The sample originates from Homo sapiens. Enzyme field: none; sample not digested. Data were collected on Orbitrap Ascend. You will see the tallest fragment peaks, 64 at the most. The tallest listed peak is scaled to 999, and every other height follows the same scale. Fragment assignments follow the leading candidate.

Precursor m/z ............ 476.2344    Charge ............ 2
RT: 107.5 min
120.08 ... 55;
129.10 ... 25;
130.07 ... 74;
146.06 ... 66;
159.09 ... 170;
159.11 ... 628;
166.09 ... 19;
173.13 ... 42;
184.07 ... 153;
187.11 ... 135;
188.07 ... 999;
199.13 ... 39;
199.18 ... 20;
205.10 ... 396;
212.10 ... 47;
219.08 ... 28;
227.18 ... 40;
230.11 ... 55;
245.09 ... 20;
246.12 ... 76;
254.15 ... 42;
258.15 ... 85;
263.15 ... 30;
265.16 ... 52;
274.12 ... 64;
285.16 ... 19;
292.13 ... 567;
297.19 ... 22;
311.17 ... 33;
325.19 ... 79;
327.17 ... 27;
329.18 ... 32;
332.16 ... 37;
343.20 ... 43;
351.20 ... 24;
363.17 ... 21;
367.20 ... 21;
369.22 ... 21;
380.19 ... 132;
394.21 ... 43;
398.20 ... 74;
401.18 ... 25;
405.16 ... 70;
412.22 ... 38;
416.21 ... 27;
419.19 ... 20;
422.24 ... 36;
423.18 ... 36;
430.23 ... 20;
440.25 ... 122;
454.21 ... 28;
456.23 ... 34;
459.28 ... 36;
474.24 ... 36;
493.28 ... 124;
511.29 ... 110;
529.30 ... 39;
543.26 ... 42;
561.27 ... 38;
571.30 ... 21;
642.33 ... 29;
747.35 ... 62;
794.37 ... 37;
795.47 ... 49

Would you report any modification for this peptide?
Negative.

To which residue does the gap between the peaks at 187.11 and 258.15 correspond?
The match is alanine (A): gap 71.04, residue mass 71.04.

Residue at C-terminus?
It is tryptophan (W).

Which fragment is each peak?
a2	159.11
y2	292.13
y1	205.10
immonium W	159.09
b2	187.11
b6-H2O	511.29
b3	258.15
b5-H2O	398.20
y3-H2O	405.16
y2-H2O	274.12
y7-H2O	747.35
AAS internal	230.11
AAS-H2O internal	212.10
AASL internal	343.20
b6	529.30
SLM internal	332.16
b4-H2O	311.17
b4	329.18
b7-H2O	642.33
MS internal	219.08
b5	416.21
SLMS internal	419.19

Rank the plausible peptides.
SVAASLMSW
Match probability: 0.99
Next best: none found

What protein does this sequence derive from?
Interferon alpha-inducible protein 6 (IFI6, P09912), residues 70 to 78.